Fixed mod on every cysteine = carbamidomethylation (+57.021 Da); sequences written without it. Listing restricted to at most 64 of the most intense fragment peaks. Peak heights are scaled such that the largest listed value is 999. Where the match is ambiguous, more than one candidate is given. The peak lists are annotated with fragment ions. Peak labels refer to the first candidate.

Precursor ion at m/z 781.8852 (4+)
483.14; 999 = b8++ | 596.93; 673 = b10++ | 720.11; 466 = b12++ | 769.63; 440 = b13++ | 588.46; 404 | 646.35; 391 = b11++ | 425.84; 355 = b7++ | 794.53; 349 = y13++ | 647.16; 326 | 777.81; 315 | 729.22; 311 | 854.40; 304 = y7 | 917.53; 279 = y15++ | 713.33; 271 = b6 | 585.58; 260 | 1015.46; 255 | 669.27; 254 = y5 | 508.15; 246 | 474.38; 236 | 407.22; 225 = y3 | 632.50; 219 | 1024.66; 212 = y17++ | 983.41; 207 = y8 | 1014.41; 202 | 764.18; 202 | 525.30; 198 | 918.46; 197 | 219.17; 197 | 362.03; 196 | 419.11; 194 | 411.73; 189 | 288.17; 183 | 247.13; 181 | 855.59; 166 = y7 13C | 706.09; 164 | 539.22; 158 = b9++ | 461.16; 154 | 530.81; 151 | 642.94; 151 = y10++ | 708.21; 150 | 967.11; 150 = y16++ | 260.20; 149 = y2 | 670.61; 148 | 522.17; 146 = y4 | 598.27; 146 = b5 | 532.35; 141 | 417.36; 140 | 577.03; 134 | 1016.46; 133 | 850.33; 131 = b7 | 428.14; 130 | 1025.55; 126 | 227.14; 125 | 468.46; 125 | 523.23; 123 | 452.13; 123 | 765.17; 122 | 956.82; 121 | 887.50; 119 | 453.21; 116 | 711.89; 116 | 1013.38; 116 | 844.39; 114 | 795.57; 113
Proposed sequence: KQDIIDHNIDVFVMGDDWEGKFDFLK, 0.99
PTMs: none
Theoretical neutral mass: 3123.5012 Da
Protein: Glycerol-3-phosphate cytidylyltransferase (tagD, P27623)
Residues: 78-103
Protein's organism: Bacillus subtilis

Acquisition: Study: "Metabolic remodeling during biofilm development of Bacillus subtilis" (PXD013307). This sample is of Bacillus subtilis subsp. subtilis NCIB 3610 = ATCC 6051 = DSM 10 origin. Sample conditions: strain: NCIB 3610; material: pellicle biofilm cells; time: 28 h. Proteins were subjected to digestion with trypsin. Peptides were fragmented with HCD. Fragment masses are of low resolution, good to about 0.5 m/z.